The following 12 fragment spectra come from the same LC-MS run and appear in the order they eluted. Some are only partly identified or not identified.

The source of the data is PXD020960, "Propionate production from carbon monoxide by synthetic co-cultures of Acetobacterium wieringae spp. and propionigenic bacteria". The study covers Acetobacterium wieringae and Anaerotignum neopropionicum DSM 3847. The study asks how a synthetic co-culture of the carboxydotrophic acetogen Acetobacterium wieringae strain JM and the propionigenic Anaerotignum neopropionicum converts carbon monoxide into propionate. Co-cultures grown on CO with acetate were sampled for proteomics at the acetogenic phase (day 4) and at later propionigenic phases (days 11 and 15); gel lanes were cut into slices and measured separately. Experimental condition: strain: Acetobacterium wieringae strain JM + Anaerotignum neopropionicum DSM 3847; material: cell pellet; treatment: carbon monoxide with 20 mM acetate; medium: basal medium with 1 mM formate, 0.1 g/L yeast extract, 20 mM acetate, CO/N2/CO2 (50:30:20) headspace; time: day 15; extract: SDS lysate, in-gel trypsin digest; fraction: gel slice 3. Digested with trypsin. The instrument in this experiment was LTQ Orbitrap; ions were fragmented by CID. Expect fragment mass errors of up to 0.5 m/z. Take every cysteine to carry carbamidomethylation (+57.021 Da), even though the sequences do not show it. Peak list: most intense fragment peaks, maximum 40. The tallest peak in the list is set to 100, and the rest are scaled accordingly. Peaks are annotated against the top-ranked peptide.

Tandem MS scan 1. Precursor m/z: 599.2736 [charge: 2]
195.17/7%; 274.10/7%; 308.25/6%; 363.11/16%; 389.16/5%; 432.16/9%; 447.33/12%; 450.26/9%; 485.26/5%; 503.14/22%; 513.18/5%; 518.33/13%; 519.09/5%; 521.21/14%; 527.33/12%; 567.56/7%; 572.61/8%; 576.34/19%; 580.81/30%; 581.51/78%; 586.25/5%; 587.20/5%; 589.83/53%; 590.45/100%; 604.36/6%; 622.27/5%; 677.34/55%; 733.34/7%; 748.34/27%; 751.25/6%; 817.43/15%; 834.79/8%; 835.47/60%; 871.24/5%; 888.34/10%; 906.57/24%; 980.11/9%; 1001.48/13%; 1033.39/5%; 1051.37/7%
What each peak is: 274.10: b3-H2O | 363.11: b4 | 432.16: b5-H2O | 447.33: y4 | 450.26: b5 | 503.14: b6-H2O | 518.33: y10-H2O 2+ | 521.21: b6 | 527.33: y10 2+ | 576.34: y5 | 590.45: prec-H2O 2+ | 604.36: b7-H2O | 622.27: b7 | 677.34: y6 | 733.34: b8-H2O | 748.34: y7 | 751.25: b8 | 817.43: y8-H2O | 835.47: y8 | 888.34: y9-H2O | 906.57: y9 | 1033.39: b11-H2O | 1051.37: b11
Likeliest peptide: GSFASATENDAK (high, 99%)
Intensity explained: 64%; Cleavages seen: 8 of 11; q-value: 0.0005; Source protein: Flagellar hook-associated protein 1 (flgK, A0A5D0WP00)

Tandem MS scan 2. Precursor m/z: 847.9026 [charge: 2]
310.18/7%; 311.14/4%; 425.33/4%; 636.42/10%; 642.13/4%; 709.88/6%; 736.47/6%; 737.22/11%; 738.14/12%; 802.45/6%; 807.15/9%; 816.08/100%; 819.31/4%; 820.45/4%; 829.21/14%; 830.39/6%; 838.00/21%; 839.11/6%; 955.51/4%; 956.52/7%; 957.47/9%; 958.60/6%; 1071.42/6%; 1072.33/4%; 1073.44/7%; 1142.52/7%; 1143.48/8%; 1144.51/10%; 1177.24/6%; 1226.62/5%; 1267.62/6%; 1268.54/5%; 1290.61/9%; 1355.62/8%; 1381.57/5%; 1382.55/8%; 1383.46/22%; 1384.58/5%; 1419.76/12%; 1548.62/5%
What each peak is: 709.88: y12 2+ | 802.45: y7-NH3 | 819.31: y7 | 1073.44: y9-NH3 | 1290.61: b11 | 1419.76: b12 | 1548.62: b13
Likeliest peptide: M[+15.9949]ENTLRDETAIEEK (fairly high, 90%)
Intensity explained: 12%; Cleavages seen: 5 of 13; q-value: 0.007

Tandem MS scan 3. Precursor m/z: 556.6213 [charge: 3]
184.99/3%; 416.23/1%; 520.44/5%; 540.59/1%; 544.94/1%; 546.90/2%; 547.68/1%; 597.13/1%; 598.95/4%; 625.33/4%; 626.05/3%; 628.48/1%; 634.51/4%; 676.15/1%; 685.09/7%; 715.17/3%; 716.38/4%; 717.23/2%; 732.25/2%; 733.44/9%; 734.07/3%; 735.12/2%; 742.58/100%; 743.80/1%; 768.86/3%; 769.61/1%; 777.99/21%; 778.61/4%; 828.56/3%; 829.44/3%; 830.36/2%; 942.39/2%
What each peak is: 184.99: b2 | 598.95: y10 2+ | 625.33: y11-H2O 2+ | 634.51: y11 2+ | 685.09: y12 2+ | 733.44: y13-H2O 2+ | 742.58: y13 2+ | 768.86: y14-H2O 2+ | 777.99: y14 2+
Likeliest peptide: LADTATTEKYNEAIK (fairly high, 90%)
Intensity explained: 76%; Cleavages seen: 5 of 14; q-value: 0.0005

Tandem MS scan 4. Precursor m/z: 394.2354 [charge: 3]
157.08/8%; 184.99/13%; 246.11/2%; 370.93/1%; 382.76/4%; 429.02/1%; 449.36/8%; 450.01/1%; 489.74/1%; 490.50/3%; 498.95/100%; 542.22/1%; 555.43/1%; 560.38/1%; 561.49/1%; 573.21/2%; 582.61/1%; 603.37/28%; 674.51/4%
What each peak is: 157.08: a2 | 184.99: b2 | 382.76: y7-H2O 2+ | 449.36: y8 2+ | 498.95: y9 2+
Likeliest peptide: ALVDEAPKPLK (fairly high, 90%)
Intensity explained: 72%; Cleavages seen: 2 of 10; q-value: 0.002; Source protein: Large ribosomal subunit protein bL12 (rplL, A0A1F2PDB3)

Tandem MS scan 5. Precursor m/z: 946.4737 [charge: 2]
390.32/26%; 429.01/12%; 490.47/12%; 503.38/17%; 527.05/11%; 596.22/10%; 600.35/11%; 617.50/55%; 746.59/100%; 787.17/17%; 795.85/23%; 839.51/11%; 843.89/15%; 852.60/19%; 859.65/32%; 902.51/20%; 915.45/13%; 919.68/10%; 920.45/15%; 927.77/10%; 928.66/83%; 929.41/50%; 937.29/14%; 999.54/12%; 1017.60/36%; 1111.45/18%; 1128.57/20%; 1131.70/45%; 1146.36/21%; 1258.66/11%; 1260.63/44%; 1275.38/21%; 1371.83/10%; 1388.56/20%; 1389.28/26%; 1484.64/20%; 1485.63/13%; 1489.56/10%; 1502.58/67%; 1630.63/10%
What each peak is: 390.32: y3 | 503.38: y4 | 600.35: y5-NH3 | 617.50: y5 | 746.59: y6 | 787.17: y14-H2O 2+ | 795.85: y14 2+ | 852.60: y15 2+ | 859.65: y7 | 915.45: b9-NH3 | 937.29: prec-H2O 2+ | 999.54: y9-H2O | 1017.60: y9 | 1128.57: b11-H2O | 1131.70: y10 | 1258.66: b12-NH3 | 1260.63: y11 | 1371.83: b13-H2O or y12-NH3 | 1388.56: y12 | 1484.64: b14-H2O | 1485.63: b14-H2O isotope | 1489.56: y13 | 1502.58: b14 | 1630.63: b15
Likeliest peptide: TSITTQENGTIENIQSR (high, 99%)
Intensity explained: 65%; Cleavages seen: 13 of 16; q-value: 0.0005

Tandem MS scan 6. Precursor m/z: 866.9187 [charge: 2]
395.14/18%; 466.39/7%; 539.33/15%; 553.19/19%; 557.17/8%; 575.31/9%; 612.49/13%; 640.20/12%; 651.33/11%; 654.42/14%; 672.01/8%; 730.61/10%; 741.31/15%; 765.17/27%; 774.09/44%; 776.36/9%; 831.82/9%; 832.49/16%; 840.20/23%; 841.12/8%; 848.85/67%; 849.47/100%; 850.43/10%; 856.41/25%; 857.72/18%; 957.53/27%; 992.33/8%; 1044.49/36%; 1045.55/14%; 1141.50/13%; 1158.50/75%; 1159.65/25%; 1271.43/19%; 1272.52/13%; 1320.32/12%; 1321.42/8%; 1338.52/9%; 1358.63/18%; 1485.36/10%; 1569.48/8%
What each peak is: 395.14: y3 | 466.39: y4 | 553.19: y5 | 557.17: b6-H2O | 575.31: b6 | 654.42: y6 | 730.61: y14 2+ | 741.31: y7 | 774.09: y15 2+ | 776.36: b8 | 856.41: y8 | 857.72: prec-H2O 2+ | 957.53: y9 | 992.33: b10 | 1044.49: y10 | 1045.55: y10 isotope | 1141.50: y11-NH3 | 1158.50: y11 | 1159.65: y11 isotope | 1271.43: y12 | 1272.52: y12 isotope | 1338.52: b14 | 1358.63: y13 | 1569.48: b16-NH3
Likeliest peptide: SVSTSLNSTDSTSAFTK (high, 99%)
Intensity explained: 57%; Cleavages seen: 13 of 16; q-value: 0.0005; Source protein: Phage shock protein A (pspA_2, A0A1F2PGN6)

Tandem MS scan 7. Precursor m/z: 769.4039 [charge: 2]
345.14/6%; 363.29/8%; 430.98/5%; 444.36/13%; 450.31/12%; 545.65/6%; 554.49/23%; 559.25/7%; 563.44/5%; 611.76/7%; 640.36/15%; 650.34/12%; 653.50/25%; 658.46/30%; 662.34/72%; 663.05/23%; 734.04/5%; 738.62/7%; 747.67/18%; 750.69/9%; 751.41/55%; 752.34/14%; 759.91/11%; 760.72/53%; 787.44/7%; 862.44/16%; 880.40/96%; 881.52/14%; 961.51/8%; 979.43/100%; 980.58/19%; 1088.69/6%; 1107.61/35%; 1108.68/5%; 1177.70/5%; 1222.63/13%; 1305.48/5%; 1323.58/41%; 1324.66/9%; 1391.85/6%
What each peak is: 345.14: y3-H2O | 363.29: y3 | 450.31: y4 | 554.49: y10 2+ | 559.25: b5 | 563.44: y5 | 611.76: y11 2+ | 640.36: b6-H2O | 650.34: y6 | 653.50: y12-H2O 2+ | 658.46: b6 | 662.34: y12 2+ | 751.41: y7 | 752.34: y7 isotope | 760.72: prec-H2O 2+ | 787.44: b7 | 862.44: y8-H2O | 880.40: y8 | 881.52: y8 isotope | 961.51: y9-H2O | 979.43: y9 | 980.58: y9 isotope | 1088.69: b10 | 1107.61: y10 | 1108.68: y10 isotope | 1222.63: y11 | 1323.58: y12 | 1324.66: y12 isotope | 1391.85: b13
Likeliest peptide: TITDKVETSLSSEK (high, 99%)
Intensity explained: 87%; Cleavages seen: 11 of 13; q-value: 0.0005

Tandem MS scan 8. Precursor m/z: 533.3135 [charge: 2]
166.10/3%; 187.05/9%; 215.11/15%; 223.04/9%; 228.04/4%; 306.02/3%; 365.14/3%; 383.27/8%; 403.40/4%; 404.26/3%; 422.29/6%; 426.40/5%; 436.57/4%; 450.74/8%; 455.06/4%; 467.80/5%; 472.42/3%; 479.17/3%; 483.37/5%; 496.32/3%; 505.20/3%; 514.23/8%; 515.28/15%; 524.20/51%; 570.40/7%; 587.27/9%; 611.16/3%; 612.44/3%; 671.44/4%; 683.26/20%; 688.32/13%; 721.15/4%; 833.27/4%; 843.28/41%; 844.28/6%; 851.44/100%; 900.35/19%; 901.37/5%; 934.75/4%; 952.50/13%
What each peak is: 187.05: a2 | 215.11: b2 | 426.40: y7 2+ | 472.42: y4 | 479.17: b4 | 524.20: prec-H2O 2+ | 570.40: y5-NH3 | 587.27: y5 | 671.44: y6-NH3 | 688.32: y6 | 851.44: y7 | 952.50: y8
Likeliest peptide: ITYTDILVK (high, 99%)
Intensity explained: 53%; Cleavages seen: 5 of 8; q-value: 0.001

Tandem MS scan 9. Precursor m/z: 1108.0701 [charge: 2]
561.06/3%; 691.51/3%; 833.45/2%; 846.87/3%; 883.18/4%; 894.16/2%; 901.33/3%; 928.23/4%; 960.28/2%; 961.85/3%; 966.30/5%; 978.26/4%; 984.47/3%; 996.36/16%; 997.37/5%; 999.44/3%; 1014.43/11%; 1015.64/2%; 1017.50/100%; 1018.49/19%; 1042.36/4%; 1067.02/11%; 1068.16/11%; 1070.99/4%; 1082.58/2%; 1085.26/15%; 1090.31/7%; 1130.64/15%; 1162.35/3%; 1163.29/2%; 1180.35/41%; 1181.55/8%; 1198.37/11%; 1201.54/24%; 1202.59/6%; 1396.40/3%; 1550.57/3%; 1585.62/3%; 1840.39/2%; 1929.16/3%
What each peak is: 691.51: y6 | 901.33: b10 | 996.36: b11-H2O | 997.37: b11-H2O isotope | 999.44: y9-H2O | 1014.43: b11 | 1017.50: y9 | 1018.49: y9 isotope | 1085.26: b12 | 1130.64: y10 | 1198.37: b13 | 1201.54: y11 | 1202.59: y11 isotope
Likeliest peptide: TLDAIASGATIAIPNDTTNEAR (low, 60%)

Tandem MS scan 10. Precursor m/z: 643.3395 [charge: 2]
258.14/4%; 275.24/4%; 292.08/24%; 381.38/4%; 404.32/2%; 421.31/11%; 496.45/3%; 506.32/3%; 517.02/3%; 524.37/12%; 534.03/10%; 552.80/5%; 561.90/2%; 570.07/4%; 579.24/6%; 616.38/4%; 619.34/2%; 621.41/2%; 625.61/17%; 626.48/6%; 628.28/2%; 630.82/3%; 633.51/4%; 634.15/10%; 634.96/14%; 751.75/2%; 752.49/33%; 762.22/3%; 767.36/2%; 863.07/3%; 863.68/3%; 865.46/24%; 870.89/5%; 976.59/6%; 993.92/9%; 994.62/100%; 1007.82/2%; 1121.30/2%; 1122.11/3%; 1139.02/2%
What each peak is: 275.24: b2-NH3 | 292.08: b2 | 404.32: b3-NH3 | 421.31: b3 | 524.37: y4 | 534.03: b4 | 561.90: y9 2+ | 619.34: a5 | 621.41: y5-H2O | 634.15: prec-H2O 2+ | 752.49: y6 | 865.46: y7 | 976.59: y8-H2O | 994.62: y8
Likeliest peptide: YQEILDTYIK (high, 99%)
Intensity explained: 68%; Cleavages seen: 5 of 9; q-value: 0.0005; Source protein: Glutamine-binding periplasmic protein (glnH, A0A1F2PFG8)

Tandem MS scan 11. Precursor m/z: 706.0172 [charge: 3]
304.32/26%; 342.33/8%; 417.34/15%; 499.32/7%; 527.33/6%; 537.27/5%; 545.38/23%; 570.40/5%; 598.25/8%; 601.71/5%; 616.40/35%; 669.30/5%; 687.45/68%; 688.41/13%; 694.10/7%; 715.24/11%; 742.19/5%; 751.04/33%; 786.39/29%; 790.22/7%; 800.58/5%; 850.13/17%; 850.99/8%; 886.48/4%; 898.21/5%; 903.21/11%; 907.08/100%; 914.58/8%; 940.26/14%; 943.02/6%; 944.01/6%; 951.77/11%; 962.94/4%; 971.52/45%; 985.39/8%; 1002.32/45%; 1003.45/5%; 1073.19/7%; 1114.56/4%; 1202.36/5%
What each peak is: 304.32: y2 | 417.34: y3 | 527.33: y4-H2O | 537.27: b10 2+ | 545.38: y4 | 598.25: y5-H2O or y11-H2O 2+ | 616.40: y5 | 669.30: y6-H2O | 687.45: y6 | 688.41: y6 isotope | 715.24: b13 2+ | 751.04: b14 2+ | 786.39: b15 2+ | 790.22: b7 | 800.58: y7 | 886.48: b8-NH3 | 898.21: b17-H2O 2+ | 903.21: b8 | 907.08: b17 2+ | 914.58: y8 | 943.02: y17-H2O 2+ | 951.77: y17 2+ | 971.52: b18 2+ | 985.39: b9-NH3 | 1114.56: y10
Likeliest peptide: NVDM[+15.9949]DAQLVAENIAAQLER (high, 99%)
Intensity explained: 77%; Cleavages seen: 13 of 18; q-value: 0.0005; Source protein: Small ribosomal subunit protein uS3 (rpsC, A0A1F2PKD2)

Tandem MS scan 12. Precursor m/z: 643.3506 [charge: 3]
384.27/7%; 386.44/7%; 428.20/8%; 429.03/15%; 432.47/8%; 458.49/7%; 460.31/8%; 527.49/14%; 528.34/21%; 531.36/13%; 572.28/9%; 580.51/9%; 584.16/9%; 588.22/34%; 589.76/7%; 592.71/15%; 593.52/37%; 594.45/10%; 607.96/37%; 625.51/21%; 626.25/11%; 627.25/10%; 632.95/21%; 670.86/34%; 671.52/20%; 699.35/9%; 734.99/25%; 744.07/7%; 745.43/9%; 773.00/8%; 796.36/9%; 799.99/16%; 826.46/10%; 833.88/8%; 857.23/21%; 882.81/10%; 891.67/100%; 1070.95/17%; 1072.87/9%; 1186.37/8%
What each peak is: 384.27: b4 | 428.20: b8 2+ | 429.03: y9 2+ | 460.31: y4 | 528.34: y11-H2O 2+ | 531.36: y5 | 588.22: y6 | 592.71: b11 2+ | 670.86: b13 2+ | 699.35: b14 2+ | 734.99: b15 2+ | 773.00: y15 2+ | 857.23: y9 | 891.67: b18 2+ | 1186.37: y12
Likeliest peptide: QAAITQEISEIVGGAEALK (fairly high, 90%)
Intensity explained: 50%; Cleavages seen: 9 of 18; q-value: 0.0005; Source protein: ATP synthase gamma chain (atpG, A0A1F2PFK0)